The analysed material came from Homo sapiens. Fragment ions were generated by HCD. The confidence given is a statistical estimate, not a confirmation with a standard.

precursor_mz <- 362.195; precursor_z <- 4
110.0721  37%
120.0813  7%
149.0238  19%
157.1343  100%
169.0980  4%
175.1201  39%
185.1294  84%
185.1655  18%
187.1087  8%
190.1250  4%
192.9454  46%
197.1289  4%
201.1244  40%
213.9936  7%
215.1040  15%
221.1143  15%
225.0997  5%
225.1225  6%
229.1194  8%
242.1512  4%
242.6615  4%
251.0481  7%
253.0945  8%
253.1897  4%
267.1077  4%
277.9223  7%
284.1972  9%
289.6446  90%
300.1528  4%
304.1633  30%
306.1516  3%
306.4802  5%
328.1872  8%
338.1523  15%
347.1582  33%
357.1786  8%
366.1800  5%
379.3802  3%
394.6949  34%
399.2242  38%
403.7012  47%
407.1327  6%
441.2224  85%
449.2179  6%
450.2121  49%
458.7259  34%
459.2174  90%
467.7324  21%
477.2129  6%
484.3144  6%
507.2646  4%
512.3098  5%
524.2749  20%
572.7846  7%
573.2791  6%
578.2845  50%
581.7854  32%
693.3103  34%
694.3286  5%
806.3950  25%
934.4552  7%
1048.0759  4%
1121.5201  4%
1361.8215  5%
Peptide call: ALVDIQLDHHER 99%
Chemical formula: C62H100N20O20
Calculated mass: 1444.7423 Da
Share of listed intensity explained: 82%
Cleavages seen: 10 of 11
From protein: Platelet-derived growth factor D (PDGFD, Q9GZP0)
Protein's organism: Homo sapiens
Precursor neutral mass: 1444.751 Da
Residues the ladder does not order: A1-L2
Marked peaks:
immonium H	110.0721
a2+	157.1343
y1+	175.1201
b2+	185.1294
internal VD-CO	187.1087
internal DI-CO	201.1244
internal VD	215.1040
y3++	221.1143
internal DH-CO	225.0997
internal DI	229.1194
internal IQ	242.1512
internal DH	253.0945
internal HE	267.1077
b3+	284.1972
y4++	289.6446
y2+	304.1633
internal LVD	328.1872
y5-H2O++	338.1523
y5++	347.1582
internal DIQ	357.1786
internal LDH	366.1800
y6-H2O++	394.6949
b4+	399.2242
y6++	403.7012
y3+	441.2224
y7-H2O++	458.7259
y7-NH3++	459.2174
y7++	467.7324
a5+	484.3144
b5+	512.3098
y8++	524.2749
y9-H2O++	572.7846
y9-NH3++	573.2791
y4+	578.2845
y9++	581.7854
y5+	693.3103
y6+	806.3950
y7+	934.4552